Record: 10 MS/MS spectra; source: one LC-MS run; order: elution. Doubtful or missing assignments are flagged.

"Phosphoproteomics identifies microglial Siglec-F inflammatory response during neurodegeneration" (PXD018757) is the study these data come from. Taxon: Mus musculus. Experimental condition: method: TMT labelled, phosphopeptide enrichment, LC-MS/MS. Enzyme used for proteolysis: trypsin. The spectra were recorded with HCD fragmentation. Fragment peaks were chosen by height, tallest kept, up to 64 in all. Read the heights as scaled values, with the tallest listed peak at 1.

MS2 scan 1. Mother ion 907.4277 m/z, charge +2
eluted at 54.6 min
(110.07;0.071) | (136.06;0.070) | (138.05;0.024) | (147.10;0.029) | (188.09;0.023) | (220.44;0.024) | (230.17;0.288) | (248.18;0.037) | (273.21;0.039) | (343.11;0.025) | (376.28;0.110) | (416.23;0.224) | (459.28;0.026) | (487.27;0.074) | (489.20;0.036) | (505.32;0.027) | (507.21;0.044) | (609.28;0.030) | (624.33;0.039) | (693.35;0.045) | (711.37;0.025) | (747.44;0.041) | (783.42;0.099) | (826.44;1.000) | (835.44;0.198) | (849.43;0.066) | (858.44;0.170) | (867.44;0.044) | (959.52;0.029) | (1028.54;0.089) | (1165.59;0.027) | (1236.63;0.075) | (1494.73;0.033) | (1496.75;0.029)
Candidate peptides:
1. (+229.16)-ADAHS(+79.97)M(+15.99)ELEEK(+229.16), 0.99
Formula: C67[13C]8H123N16[15N]2O29PS
Protein: Secretogranin-1 (Chgb, P16014)
Precursor neutral mass: 1812.841 Da
Fragment assignments: 110.07 = imm. H; 230.17 = tag ion; 273.21 = a1; 376.28 = y1; 416.23 = b2; 459.28 = a3; 487.27 = b3; 505.32 = y2; 624.33 = b4; 693.35 = b5-H3PO4; 747.44 = y4; 858.44 = precursor-H3PO4(2+); 959.52 = y6-CH4SO

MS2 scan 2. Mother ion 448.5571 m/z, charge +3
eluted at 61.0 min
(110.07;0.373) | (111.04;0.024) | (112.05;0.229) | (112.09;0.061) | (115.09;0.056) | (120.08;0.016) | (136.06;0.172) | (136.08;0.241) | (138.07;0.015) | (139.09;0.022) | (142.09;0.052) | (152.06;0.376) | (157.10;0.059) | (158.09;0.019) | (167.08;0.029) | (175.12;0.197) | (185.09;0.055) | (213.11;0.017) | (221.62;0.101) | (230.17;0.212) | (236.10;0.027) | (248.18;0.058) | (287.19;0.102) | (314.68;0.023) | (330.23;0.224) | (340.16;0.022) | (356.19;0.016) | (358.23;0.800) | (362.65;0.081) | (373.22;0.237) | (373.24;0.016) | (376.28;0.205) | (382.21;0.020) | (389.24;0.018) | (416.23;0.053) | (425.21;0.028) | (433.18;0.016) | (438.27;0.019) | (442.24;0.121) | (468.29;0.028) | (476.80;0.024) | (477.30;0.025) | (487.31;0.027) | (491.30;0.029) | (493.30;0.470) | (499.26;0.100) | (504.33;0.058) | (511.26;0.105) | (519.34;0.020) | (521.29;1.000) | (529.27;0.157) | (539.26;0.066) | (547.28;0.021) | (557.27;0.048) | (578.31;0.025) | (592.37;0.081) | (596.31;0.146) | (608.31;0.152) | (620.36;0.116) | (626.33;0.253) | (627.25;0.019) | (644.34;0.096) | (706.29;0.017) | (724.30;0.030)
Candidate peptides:
1. (+229.16)-GAYVPSS(+79.97)PTR, 0.98
Formula: C53[13C]4H92N14[15N]O20P
Protein: WD repeat domain phosphoinositide-interacting protein 2 (Wipi2, Q80W47)
Precursor neutral mass: 1342.649 Da
Fragment assignments: 112.09 = imm. R-NH3; 136.08 = imm. Y; 157.10 = int. PS-CO; 158.09 = y1-NH3; 167.08 = int. PS-H2O; 175.12 = y1; 185.09 = int. PS; 221.62 = y4-H3PO4(2+); 230.17 = tag ion; 287.19 = b1; 330.23 = a2; 356.19 = y3-NH3; 358.23 = b2; 362.65 = y6(2+); 373.22 = y3; 442.24 = y4-H3PO4; 493.30 = a3; 521.29 = b3; 529.27 = y5-H3PO4; 592.37 = a4; 620.36 = b4; 626.33 = y6-H3PO4; 627.25 = y5; 706.29 = y6-H2O; 724.30 = y6

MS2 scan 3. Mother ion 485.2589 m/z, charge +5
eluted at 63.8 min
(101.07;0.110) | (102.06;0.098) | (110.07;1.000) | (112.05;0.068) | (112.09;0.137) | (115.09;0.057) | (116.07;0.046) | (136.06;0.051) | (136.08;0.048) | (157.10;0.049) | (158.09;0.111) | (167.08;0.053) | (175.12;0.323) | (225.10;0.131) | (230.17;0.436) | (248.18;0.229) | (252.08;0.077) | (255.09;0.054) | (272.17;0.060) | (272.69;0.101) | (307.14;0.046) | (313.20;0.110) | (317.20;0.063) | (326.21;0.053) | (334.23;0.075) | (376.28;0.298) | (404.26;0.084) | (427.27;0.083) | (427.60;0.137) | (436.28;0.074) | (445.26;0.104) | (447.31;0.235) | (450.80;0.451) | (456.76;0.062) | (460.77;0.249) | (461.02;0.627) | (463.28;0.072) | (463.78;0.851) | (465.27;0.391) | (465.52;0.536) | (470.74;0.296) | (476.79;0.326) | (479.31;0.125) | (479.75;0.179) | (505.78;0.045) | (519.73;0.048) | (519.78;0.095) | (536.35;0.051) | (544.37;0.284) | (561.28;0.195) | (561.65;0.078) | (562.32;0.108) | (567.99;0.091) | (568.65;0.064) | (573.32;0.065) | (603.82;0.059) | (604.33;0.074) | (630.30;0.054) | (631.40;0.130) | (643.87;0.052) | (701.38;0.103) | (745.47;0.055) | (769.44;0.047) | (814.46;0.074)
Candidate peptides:
1. (+229.16)-SQQQLHSPALS(+79.97)PAHSPAK(+229.16), 0.95
Formula: C97[13C]8H171N28[15N]2O33P
Protein: Protein bassoon (Bsn, O88737)
Precursor neutral mass: 2421.258 Da
Fragment assignments: 101.07 = imm. Q; 110.07 = imm. H; 230.17 = tag ion; 272.69 = y3(2+); 317.20 = b1; 376.28 = y1; 445.26 = b2; 447.31 = y2; 519.78 = b7(2+); 544.37 = y3; 561.28 = int. PAHSPA; 573.32 = b3; 603.82 = b9(2+); 604.33 = b9(2+) 13C; 631.40 = y4; 643.87 = y11-H3PO4(2+); 701.38 = b4; 814.46 = b5

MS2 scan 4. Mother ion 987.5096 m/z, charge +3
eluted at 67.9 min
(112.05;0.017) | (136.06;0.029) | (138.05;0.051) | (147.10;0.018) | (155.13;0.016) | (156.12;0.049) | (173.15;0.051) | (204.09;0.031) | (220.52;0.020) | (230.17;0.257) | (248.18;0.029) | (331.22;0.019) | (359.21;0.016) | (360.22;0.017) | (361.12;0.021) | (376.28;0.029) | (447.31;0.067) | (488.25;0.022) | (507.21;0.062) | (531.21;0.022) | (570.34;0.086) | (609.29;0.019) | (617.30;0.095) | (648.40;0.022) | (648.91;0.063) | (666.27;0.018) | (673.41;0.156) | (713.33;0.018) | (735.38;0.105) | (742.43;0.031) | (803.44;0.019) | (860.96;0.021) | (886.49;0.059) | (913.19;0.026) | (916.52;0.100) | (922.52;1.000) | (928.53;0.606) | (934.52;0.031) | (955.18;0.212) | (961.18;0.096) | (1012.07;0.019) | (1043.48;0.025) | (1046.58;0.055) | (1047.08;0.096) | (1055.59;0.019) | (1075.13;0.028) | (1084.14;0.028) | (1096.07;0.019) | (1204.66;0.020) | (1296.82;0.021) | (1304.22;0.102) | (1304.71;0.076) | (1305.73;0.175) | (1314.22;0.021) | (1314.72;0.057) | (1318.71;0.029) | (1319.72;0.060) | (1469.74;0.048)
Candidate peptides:
1. (+229.16)-EEEPEAEK(+229.16)S(+79.97)PVK(+229.16)S(+79.97)PEAK(+229.16), 0.90
Formula: C112[13C]16H212N24[15N]4O46P2
Protein: Neurofilament medium polypeptide (Nefm, P08553)
Precursor neutral mass: 2959.507 Da
Fragment assignments: 230.17 = tag ion; 331.22 = a1; 359.21 = b1; 376.28 = y1; 447.31 = y2; 488.25 = b2; 617.30 = b3; 648.40 = y8-H3PO4(2+); 673.41 = y4; 735.38 = b9-H3PO4(2+); 742.43 = y5-H3PO4; 1012.07 = b12-H3PO4(2+); 1043.48 = b7

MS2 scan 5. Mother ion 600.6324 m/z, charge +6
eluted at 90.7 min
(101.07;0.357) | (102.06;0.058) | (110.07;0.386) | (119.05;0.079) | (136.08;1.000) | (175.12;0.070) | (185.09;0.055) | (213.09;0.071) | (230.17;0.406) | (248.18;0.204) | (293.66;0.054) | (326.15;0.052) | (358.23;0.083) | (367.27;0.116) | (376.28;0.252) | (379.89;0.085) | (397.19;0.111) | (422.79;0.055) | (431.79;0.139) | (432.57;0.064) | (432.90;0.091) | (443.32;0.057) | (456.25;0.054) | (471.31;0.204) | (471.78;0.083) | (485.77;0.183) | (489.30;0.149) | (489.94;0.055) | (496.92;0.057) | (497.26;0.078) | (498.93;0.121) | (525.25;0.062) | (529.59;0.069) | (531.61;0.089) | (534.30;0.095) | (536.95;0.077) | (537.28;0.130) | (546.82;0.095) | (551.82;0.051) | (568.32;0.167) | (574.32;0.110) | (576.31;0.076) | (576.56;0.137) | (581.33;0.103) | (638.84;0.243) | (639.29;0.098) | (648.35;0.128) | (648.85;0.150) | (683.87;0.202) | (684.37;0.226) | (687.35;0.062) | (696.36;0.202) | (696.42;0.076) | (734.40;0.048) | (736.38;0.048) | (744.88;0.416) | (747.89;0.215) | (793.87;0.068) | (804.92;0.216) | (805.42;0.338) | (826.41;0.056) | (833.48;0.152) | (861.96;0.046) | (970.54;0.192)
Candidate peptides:
1. (+229.16)-AGIPQHHPPMAQNLQYPDDS(+79.97)DDEK(+229.16)K(+229.16), 0.99
Formula: C145[13C]12H244N38[15N]3O51PS
Protein: Nectin-1 (Nectin1, Q9JKF6)
Precursor neutral mass: 3597.751 Da
Fragment assignments: 101.07 = imm. Q; 102.06 = imm. E; 110.07 = imm. H; 136.08 = imm. Y; 185.09 = int. PD-CO; 213.09 = int. PD; 230.17 = tag ion; 326.15 = int. PPM; 358.23 = b2; 367.27 = y2(2+); 376.28 = y1; 397.19 = int. PPMA; 422.79 = y3-H2O(2+); 431.79 = y3(2+); 432.57 = b10(3+); 432.90 = b10(3+) 13C; 443.32 = a3; 456.25 = b11(3+); 471.31 = b3; 485.77 = b7(2+); 489.30 = y4(2+); 498.93 = b12(3+); 525.25 = int. PPMAQ; 529.59 = y9(3+); 534.30 = b8(2+); 536.95 = b13(3+); 537.28 = b13(3+) 13C; 546.82 = y5(2+); 581.33 = y6-H3PO4(2+); 638.84 = y7-H3PO4(2+); 639.29 = int. PPMAQN; 648.35 = b10(2+); 648.85 = b10(2+) 13C; 683.87 = b11(2+); 684.37 = b11(2+) 13C; 696.36 = y8-H3PO4(2+); 696.42 = b5; 744.88 = y9-H3PO4(2+); 747.89 = b12(2+); 793.87 = y9(2+); 804.92 = b13(2+); 805.42 = b13(2+) 13C; 826.41 = y10-H3PO4(2+); 833.48 = b6; 970.54 = b7

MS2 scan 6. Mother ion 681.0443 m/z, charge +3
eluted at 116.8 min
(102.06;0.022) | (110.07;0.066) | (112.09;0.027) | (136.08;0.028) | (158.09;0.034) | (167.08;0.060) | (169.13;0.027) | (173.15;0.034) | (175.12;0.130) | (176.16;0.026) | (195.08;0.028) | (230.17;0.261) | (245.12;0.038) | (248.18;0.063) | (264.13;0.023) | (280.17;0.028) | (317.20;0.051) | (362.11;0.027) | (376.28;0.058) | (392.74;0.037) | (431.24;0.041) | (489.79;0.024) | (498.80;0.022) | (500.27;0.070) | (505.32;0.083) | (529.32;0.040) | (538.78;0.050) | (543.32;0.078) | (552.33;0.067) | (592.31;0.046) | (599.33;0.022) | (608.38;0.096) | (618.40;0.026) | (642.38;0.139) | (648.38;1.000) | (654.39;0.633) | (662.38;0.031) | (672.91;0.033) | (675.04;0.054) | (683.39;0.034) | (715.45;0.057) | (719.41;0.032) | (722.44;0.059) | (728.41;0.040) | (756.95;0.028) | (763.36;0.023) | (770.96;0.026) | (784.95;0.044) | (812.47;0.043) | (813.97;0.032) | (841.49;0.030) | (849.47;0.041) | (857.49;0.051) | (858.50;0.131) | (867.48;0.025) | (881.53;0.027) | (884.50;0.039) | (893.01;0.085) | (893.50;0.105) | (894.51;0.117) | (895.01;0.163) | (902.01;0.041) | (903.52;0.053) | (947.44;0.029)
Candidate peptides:
1. (+229.16)-SNS(+79.97)VEK(+229.16)PVSSLLSR, 0.99
Formula: C79[13C]8H152N21[15N]2O30P
Protein: Ena/VASP-like protein (Evl, P70429)
Precursor neutral mass: 2040.111 Da
Fragment assignments: 102.06 = imm. E; 112.09 = imm. R-NH3; 158.09 = y1-NH3; 175.12 = y1; 230.17 = tag ion; 245.12 = y2-NH3; 317.20 = b1; 431.24 = b2; 500.27 = b3-H3PO4; 543.32 = b6-H3PO4(2+); 592.31 = b6(2+); 599.33 = b4-H3PO4; 608.38 = y9(2+); 648.38 = precursor-H3PO4(3+); 662.38 = y6; 672.91 = y10(2+); 675.04 = precursor-H2O(3+); 722.44 = y11(2+); 728.41 = b10-H3PO4(2+); 756.95 = y12-H3PO4(2+); 784.95 = b11-H3PO4(2+); 813.97 = y13-H3PO4(2+); 858.50 = y8

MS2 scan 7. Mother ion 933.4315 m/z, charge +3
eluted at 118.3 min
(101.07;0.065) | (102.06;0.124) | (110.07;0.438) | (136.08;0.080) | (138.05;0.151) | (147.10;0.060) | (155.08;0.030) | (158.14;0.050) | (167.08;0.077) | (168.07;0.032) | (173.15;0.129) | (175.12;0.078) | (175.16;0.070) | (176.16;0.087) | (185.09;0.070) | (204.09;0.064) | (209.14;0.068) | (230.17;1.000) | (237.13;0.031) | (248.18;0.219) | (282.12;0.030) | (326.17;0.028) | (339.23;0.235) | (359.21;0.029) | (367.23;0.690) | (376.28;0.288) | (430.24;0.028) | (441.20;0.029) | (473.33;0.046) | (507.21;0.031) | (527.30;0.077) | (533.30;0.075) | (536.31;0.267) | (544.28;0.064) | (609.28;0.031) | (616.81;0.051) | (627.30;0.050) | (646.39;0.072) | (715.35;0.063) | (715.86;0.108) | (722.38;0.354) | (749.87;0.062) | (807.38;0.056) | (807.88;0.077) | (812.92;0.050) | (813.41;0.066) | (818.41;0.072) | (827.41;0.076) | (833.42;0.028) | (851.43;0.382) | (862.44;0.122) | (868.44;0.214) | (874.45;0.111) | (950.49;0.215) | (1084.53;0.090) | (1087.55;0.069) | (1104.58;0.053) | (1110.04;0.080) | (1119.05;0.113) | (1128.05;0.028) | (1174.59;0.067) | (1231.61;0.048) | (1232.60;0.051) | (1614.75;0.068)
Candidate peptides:
1. (+229.16)-HPS(+79.97)IETLDS(+79.97)PTGSHVEWC(+57.02)K(+229.16), 0.75
2. (+229.16)-HPSIET(+79.97)LDS(+79.97)PTGSHVEWC(+57.02)K(+229.16), 0.25
These differ only in where the modification sits.
Protein: Phosphatidylinositol-3-phosphate phosphatase MTMR1 (Mtmr1, Q9Z2C4)
Precursor neutral mass: 2797.273 Da
Fragment assignments for the leading candidate: 102.06 = imm. E; 110.07 = imm. H; 209.14 = int. HV-CO; 230.17 = tag ion; 237.13 = int. HV; 282.12 = int. GSH; 339.23 = a1; 367.23 = b1; 376.28 = y1; 533.30 = b3-H3PO4; 536.31 = y2; 646.39 = b4-H3PO4; 715.35 = y10(2+); 715.86 = y10(2+) 13C; 722.38 = y3; 749.87 = y11-H3PO4(2+); 807.38 = b13-H3PO4(2+); 807.88 = b13-H3PO4(2+) 13C; 833.42 = y4-H2O; 851.43 = y4; 950.49 = y5; 1087.55 = b7; 1104.58 = b8-H3PO4; 1174.59 = y7; 1231.61 = y8

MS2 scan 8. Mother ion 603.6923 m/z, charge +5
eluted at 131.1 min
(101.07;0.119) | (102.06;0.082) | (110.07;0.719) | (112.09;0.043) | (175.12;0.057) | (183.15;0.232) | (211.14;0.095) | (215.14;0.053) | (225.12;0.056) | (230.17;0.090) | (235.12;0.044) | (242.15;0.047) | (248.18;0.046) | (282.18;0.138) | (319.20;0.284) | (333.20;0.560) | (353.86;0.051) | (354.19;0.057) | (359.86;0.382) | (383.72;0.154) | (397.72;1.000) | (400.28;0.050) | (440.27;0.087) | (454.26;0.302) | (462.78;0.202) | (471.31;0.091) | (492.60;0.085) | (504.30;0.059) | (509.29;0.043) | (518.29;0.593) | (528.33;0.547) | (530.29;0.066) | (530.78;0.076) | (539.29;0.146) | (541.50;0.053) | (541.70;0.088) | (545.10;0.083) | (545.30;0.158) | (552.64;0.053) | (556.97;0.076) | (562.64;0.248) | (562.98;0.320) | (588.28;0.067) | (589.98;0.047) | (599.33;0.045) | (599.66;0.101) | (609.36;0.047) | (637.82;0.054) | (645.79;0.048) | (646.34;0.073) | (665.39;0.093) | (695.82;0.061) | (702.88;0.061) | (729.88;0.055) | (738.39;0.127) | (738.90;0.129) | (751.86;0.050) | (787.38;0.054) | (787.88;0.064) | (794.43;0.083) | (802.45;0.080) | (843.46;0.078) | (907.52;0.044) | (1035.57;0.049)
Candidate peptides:
1. (+229.16)-IMTGS(+79.97)FEFPEEEWSQISEMAK(+229.16), 0.40
2. (+229.16)-IMT(+79.97)GSFEFPEEEWSQISEMAK(+229.16), 0.20
These differ only in where the modification sits.
Precursor neutral mass: 3013.425 Da
Fragment assignments for the leading candidate: 101.07 = imm. Q; 102.06 = imm. E; 230.17 = tag ion; 397.72 = y5(2+); 454.26 = y6(2+); 509.29 = y7-H2O(2+); 518.29 = y7(2+); 646.34 = y9-NH3(2+); 794.43 = y5; 907.52 = y6; 1035.57 = y7

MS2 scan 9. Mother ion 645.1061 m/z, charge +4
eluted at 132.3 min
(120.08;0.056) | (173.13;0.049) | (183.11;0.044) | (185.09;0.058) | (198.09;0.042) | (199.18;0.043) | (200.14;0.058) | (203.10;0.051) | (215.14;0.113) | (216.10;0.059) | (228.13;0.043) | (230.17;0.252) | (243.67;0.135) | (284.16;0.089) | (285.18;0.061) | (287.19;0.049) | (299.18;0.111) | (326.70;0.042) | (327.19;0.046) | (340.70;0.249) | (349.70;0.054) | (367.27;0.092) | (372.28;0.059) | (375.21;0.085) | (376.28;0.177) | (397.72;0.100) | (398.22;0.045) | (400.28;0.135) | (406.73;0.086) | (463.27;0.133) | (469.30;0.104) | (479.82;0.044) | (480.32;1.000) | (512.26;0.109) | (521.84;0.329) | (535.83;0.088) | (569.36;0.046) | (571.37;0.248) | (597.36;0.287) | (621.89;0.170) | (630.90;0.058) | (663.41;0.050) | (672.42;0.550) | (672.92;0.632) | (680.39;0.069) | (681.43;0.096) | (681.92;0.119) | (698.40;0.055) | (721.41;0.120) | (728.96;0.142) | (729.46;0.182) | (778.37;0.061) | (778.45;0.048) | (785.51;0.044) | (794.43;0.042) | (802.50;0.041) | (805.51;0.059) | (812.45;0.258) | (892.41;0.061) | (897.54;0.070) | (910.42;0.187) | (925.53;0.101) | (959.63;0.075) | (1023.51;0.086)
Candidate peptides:
1. (+229.16)-GIS(+79.97)QTNLITTVT(+79.97)PEK(+229.16)K(+229.16), 0.99
Formula: C99[13C]12H194N23[15N]3O38P2
Precursor neutral mass: 2576.395 Da
Fragment assignments: 185.09 = int. TT-H2O; 198.09 = int. TN-H2O; 200.14 = int. NL-CO; 203.10 = int. TT; 215.14 = int. IT; 216.10 = int. TN; 228.13 = int. NL; 230.17 = tag ion; 287.19 = b1; 367.27 = y2(2+); 372.28 = a2; 376.28 = y1; 400.28 = b2; 469.30 = b3-H3PO4; 480.32 = y4(2+); 521.84 = y5-H3PO4(2+); 571.37 = y6-H3PO4(2+); 597.36 = b4-H3PO4; 621.89 = y7-H3PO4(2+); 672.42 = y8-H3PO4(2+); 672.92 = y8-H3PO4(2+) 13C; 698.40 = b5-H3PO4; 721.41 = y8(2+); 728.96 = y9-H3PO4(2+); 729.46 = y9-H3PO4(2+) 13C; 778.37 = b5-H2O; 785.51 = y10-H3PO4(2+); 812.45 = b6-H3PO4; 892.41 = b6-H2O; 910.42 = b6; 925.53 = b7-H3PO4; 959.63 = y4; 1023.51 = b7

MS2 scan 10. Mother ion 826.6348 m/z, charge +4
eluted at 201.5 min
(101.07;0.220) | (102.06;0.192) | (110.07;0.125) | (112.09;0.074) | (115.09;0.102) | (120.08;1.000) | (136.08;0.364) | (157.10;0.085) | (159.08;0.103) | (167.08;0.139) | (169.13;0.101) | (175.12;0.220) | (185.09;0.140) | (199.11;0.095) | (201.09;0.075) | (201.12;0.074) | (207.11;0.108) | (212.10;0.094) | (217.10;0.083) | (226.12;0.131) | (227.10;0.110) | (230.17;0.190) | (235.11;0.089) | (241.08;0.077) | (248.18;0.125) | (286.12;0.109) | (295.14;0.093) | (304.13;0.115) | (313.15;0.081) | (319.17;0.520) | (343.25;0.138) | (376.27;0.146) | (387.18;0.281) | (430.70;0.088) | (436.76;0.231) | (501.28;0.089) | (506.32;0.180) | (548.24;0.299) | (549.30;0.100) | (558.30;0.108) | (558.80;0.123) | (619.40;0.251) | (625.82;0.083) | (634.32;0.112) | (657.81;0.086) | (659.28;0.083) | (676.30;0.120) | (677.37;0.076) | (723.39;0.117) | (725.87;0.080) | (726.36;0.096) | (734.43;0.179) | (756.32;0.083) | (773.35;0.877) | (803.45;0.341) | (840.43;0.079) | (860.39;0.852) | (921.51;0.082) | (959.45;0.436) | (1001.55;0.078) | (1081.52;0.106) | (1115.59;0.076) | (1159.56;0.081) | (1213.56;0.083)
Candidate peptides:
1. (+229.16)-IYIDS(+79.97)PTNTSIS(+79.97)AASFSSLVSPQGGDGSR, 0.25
2. (+229.16)-IYIDS(+79.97)PTNTS(+79.97)ISAASFSSLVSPQGGDGSR, 0.25
3. (+229.16)-IYIDS(+79.97)PTNTSISAAS(+79.97)FSSLVSPQGGDGSR, 0.20
4. (+229.16)-IYIDS(+79.97)PTNTSISAASFS(+79.97)SLVSPQGGDGSR, 0.15
These differ only in where the modification sits.
Protein: Sphingomyelin phosphodiesterase 3 (Smpd3, Q9JJY3)
Precursor neutral mass: 3302.510 Da
Fragment assignments for the leading candidate: 101.07 = imm. Q; 112.09 = imm. R-NH3; 120.08 = imm. F; 136.08 = imm. Y; 157.10 = int. SP-CO; 159.08 = int. AS; 167.08 = int. SP-H2O; 175.12 = y1; 185.09 = int. SP; 199.11 = int. PT; 201.12 = int. SI; 207.11 = int. SF-CO; 217.10 = int. SF-H2O; 226.12 = int. PQ; 230.17 = tag ion; 235.11 = int. SF; 295.14 = int. PTN-H2O; 313.15 = int. PTN; 319.17 = y3; 343.25 = b1; 387.18 = y8(2+); 430.70 = y9(2+); 506.32 = b2; 548.24 = y6; 619.40 = b3; 659.28 = y7-NH3; 676.30 = y7; 734.43 = b4; 756.32 = y8-NH3; 773.35 = y8; 803.45 = b5-H3PO4; 860.39 = y9; 959.45 = y10; 1001.55 = b7-H3PO4; 1081.52 = b7-H2O; 1115.59 = b8-H3PO4; 1159.56 = y12; 1213.56 = b8